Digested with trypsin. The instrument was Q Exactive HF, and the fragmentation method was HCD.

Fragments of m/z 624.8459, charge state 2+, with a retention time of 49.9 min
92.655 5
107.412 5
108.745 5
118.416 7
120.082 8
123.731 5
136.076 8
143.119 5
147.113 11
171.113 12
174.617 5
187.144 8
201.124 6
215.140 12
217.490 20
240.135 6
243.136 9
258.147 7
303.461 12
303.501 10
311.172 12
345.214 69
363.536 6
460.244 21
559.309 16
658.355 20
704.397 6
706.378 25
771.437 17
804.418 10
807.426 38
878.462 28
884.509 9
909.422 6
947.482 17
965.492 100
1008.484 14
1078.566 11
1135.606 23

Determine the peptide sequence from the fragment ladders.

Precursor m/z 624.8459, charge 2+, neutral mass 1247.677 Da.

The y series is read from the C-terminus and starts from water plus a proton (19.018):
y1 147.113: +128.095 = K
y3 345.214: +198.101 = a gap that may be P + T (this step gives no order)
y4 460.244: +115.030 = D
y5 559.309: +99.065 = V
y6 706.378: +147.069 = F
y7 807.426: +101.048 = T
y8 878.462: +71.036 = A
y9 965.492: +87.030 = S
y11 1135.606: +170.114 = a gap that may be A + V, or G + L/I (this step gives no order)
Whole peptide (MH+) minus the last y ion: 113.08 = L/I

These steps get as far as L[gap 170.114]SATFVD[gap 198.101]K, leaving the gaps open. Each L may be isoleucine.

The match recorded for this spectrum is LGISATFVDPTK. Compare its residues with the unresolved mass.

- GI: calculated 170.106, observed 170.114
- PT: calculated 198.100, observed 198.101
Peptide mass: 1247.676 Da (calculated).

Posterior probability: 99%
Peak identities: immonium F (120.082) | a2 (143.119) | y1 (147.113) | b2 (171.113) | internal-IS (201.124) | internal-GIS-H2O (240.135) | internal-GIS (258.147) | y3 (345.214) | y4 (460.244) | y5 (559.309) | y6 (706.378) | b8-H2O (771.437) | y7 (807.426) | y8 (878.462) | y9-H2O (947.482) | y9 (965.492) | y11 (1135.606)